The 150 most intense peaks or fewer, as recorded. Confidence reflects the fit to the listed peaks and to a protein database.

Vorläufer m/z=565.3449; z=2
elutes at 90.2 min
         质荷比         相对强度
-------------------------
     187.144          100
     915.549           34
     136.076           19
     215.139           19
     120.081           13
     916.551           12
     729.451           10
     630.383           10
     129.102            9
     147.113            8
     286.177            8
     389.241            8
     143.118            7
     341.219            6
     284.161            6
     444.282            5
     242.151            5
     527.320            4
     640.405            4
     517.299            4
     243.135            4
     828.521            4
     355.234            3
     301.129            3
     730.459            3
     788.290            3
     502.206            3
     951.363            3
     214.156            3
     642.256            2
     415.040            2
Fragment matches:
  147.11 y1+ +K
  389.24 y3+ +LE
  517.30 y4+ +Q
  630.38 y5+ +L
  729.45 y6+ +V
  828.52 y7+ +V
  915.55 y8+ +S
  215.14 b2+ +TI
  129.10 y1-H2O+
  284.16 b3-H2O+
  187.14 a2+
  214.16 int. LQ-CO
  242.15 int. LQ
  243.14 int. LE
  286.18 int. SVV
  341.22 int. VLQ
  355.23 int. LQL
  730.46 y6+ 13C
  916.55 y8+ 13C
Interpretation: TISVVLQLEK, probability 0.99
Mods: none
Precursor mass error: -0.2 ppm
Intensity explained: 79%
Bond coverage: 7 of 9
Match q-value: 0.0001
Protein match: DNA repair protein XRCC1 (XRCC1, P18887)
Protein positions: 42-51
Protein's organism: Homo sapiens
Measured neutral mass: 1128.675 Da

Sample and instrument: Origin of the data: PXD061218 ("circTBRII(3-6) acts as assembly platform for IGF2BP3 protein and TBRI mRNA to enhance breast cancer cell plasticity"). Organism(s): Homo sapiens. The sample: strain: MDA-MB-231; material: cell lysate; extract: RNA pull-down with biotinylated antisense probe, on-bead tryptic digest. The proteins underwent trypsin digestion. MS/MS on Orbitrap Exploris 480, fragmentation by HCD.